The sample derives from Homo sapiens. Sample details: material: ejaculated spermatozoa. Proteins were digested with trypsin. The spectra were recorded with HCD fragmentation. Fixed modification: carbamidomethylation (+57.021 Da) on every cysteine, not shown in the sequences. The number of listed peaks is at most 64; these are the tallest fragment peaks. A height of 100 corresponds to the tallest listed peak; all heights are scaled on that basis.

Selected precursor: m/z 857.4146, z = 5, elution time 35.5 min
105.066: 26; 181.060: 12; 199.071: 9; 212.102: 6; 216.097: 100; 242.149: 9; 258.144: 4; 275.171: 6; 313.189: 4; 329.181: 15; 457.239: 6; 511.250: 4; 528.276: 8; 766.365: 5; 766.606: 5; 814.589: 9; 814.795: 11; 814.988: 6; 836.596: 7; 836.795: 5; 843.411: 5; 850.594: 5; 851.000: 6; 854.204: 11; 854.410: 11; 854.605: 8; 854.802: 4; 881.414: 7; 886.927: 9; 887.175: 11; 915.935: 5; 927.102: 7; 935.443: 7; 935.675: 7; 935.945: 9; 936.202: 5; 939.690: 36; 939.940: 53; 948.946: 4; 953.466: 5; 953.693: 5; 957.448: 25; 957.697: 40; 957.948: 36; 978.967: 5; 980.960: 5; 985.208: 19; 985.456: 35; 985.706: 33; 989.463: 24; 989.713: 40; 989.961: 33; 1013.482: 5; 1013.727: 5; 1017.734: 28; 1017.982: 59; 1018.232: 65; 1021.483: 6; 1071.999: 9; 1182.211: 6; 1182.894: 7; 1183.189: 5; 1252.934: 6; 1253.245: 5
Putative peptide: SQIQAPNPKQEPWHGENAKGESGQSTNREQDLLSHEQK
Reliability: 0.90
Formula: C179H280N58O65; Share of listed intensity explained: 20%; Backbone bonds with an ion: 10 of 37; Protein's organism: Homo sapiens; Measured neutral mass: 4282.037 Da; Order taken from the database: S1-Q2, P6-E11, P12-W13, G15-K19, G20-E21, S22-E36, Q37-K38
What each peak is: 199.071 = b2-NH3; 216.097 = b2; 258.144 = y2-NH3; 275.171 = y2; 313.189 = internal IQA; 329.181 = b3; 457.239 = b4; 511.250 = b5-NH3; 528.276 = b5; 881.414 = y24 3+; 927.102 = y25 3+; 978.967 = y17 2+; 1021.483 = y27 3+; 1071.999 = y19 2+